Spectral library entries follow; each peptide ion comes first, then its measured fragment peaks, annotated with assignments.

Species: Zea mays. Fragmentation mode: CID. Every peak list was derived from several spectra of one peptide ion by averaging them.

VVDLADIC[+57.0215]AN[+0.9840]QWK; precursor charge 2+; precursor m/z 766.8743
BEGIN PEAKS
    314.164=74 = b3
    328.181=11 = internal-VDL
    333.186=13 = y2
    385.200=6
    399.216=24 = internal-VDLA
    399.253=19 = a4
    415.175=15 = internal-DLAD
    427.248=31 = b4
    444.219=8 = y3-NH3
    461.242=17 = y3
    470.289=8 = a5
    498.284=24 = b5
    514.242=10
    528.256=10
    576.271=32 = y4
    610.284=6 = y10++
    613.310=46 = b6
    627.325=12
    647.307=36 = y5
    698.396=7 = a7
    717.329=8 = y12++
    726.392=21 = b7
    758.353=8 = parent-NH3++
    790.311=7 = y6-NH3
    807.336=100 = y6
    920.420=52 = y7
    1035.446=93 = y8
    1106.481=83 = y9
    1219.565=18 = y10
    1334.590=43 = y11
END PEAKS
Match probability: 95%

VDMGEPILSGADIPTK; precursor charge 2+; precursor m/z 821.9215
BEGIN PEAKS
    318.106=10 = internal-MGE
    345.207=29 = y3
    346.136=6 = b3
    401.160=8
    403.158=11 = b4
    430.158=4
    433.132=20 = internal-DMGE
    456.203=10
    458.289=10 = y4
    487.180=4
    504.205=19 = a5
    514.190=8 = b5-H2O
    532.199=71 = b5
    556.313=35 = y11++
    573.315=6 = y5
    600.263=4
    629.251=7 = b6
    641.324=4
    644.352=4 = y6
    655.339=5
    701.373=26 = y7
    714.864=14 = y14++
    742.334=18 = b7
    756.351=4
    768.420=6
    788.404=47 = y8
    812.905=6 = parent-H2O++
    813.405=6 = parent-H2O++ iso1
    823.884=19
    824.416=21
    855.417=15 = b8
    901.487=36 = y9
    942.447=6 = b9
    1014.568=8 = y10
    1111.621=100 = y11
    1185.530=4 = b12
    1240.665=5 = y12
    1297.683=8 = y13
    1298.617=6 = b13
END PEAKS
Match probability: 99%

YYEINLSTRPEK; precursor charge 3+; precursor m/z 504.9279
BEGIN PEAKS
    265.113=10
    299.133=47 = a2
    339.163=11
    456.168=7 = b3
    529.297=30 = y4
    584.811=25 = y10-H2O++
    593.815=27 = y10++
    630.344=31 = y5
    651.352=12
    675.345=52 = y11++
    717.377=100 = y6
    814.444=7
    816.418=12
    830.467=41 = y7
    864.422=14
    929.484=7
    944.505=63 = y8
    960.466=4
    1057.578=12 = y9
END PEAKS
Match probability: 99%

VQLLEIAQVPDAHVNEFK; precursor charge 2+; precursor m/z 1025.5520
BEGIN PEAKS
    341.211=14 = b3
    454.294=13 = b4
    537.258=13 = y4
    583.337=32 = b5
    636.329=9 = y5
    654.373=10
    696.419=25 = b6
    767.454=27 = b7
    773.387=11 = y6
    844.418=10 = y7
    881.502=9
    895.515=21 = b8
    911.979=9 = y16++
    994.581=35 = b9
    1017.025=12 = parent-NH3++
    1027.974=15
    1028.480=100
    1056.499=66 = y9
    1155.564=15 = y10
    1283.625=9 = y11
    1354.662=13 = y12
END PEAKS
Match probability: 99%